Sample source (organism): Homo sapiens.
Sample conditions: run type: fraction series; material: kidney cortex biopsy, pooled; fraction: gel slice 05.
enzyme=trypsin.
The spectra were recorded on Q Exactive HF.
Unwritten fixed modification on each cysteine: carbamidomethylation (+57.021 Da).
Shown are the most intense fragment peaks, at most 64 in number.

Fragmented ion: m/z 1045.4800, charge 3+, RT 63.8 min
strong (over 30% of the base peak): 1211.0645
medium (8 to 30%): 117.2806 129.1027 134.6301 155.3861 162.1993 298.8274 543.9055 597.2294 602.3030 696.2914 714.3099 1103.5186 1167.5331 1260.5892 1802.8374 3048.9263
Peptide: [-17.0265]-QMEDKVSQLEMELEEERNNSDLLSER, probability 60%
Observed mass: 3133.418 Da
Ions assigned:
  597.2294 b(5)-H2O
  602.3030 y(10) 2+
  696.2914 b(6)-H2O
  714.3099 b(6)
  1103.5186 y(18) 2+
  1167.5331 y(19) 2+
  1211.0645 y(20) 2+
  1260.5892 y(21) 2+